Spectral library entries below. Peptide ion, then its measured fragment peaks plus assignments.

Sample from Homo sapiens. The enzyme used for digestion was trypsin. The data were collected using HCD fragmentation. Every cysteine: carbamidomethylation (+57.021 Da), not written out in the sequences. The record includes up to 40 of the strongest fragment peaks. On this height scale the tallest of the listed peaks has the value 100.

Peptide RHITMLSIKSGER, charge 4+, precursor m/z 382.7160
"110.072","17" (H immonium)
"120.081","49"
"129.102","69"
"139.098","13"
"147.587","11" (b2++)
"157.097","12"
"173.128","15" (int. LS-CO)
"175.119","28" (y1)
"201.124","11" (int. LS)
"205.101","14" (int. TM-CO)
"217.137","13"
"233.096","15" (int. TM)
"245.648","15" (b4-H2O++)
"254.653","17" (b4++)
"266.171","10" (a2)
"288.658","12" (y5++)
"294.167","74" (b2)
"361.182","20" (y3)
"361.220","17"
"388.717","29" (y7++)
"407.252","14" (b3)
"411.226","15" (b7-H2O++)
"412.740","17"
"445.259","25" (y8++)
"448.215","100" (y4)
"466.767","11"
"490.288","11" (b4-H2O)
"508.299","17" (b4)
"510.778","16" (y9++)
"545.342","10"
"561.304","24" (y10++)
"576.310","48" (y5)
"616.378","12"
"639.340","27" (b5)
"687.414","22"
"689.395","13" (y6)
"776.426","31" (y7)
"821.445","17" (b7-H2O)
"839.455","15" (b7)
"889.508","13" (y8)
Chance of being right: 99%